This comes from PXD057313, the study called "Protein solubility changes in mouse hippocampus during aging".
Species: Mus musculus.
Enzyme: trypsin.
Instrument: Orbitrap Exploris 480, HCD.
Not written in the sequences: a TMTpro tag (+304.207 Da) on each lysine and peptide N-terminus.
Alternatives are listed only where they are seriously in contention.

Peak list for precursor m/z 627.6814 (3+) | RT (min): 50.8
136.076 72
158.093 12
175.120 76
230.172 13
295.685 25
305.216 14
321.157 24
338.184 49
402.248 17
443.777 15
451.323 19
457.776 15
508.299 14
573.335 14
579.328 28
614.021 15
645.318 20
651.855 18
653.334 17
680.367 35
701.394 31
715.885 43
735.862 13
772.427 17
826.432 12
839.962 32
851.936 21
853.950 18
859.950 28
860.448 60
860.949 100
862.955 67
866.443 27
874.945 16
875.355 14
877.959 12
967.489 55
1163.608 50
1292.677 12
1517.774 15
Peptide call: ERQPVTGTEGALYR
Match confidence: very strong, 99%
Runners-up: nothing close
Formula: C75[13C]7H134N22[15N]2O26
Monoisotopic mass: 1880.0077 Da
Error: +7.8 ppm
Explained intensity: 54%
From protein: LIM and cysteine-rich domains protein 1 (Lmcd1, Q8VEE1)
Location: 140-153
Species: Mus musculus
Precursor neutral mass: 1880.022 Da
Labelled peaks:
136.076 Imm-Y
158.093 y1-NH3
175.120 y1
295.685 b2^2+
305.216 tag ion
321.157 y2-NH3
338.184 y2
457.776 b5^2+
508.299 b6^2+
573.335 b2-NH3
579.328 y5
651.855 b9^2+
680.367 b10^2+
701.394 b3-NH3
715.885 b11^2+
772.427 b12^2+
866.443 y8
967.489 y9
1163.608 y11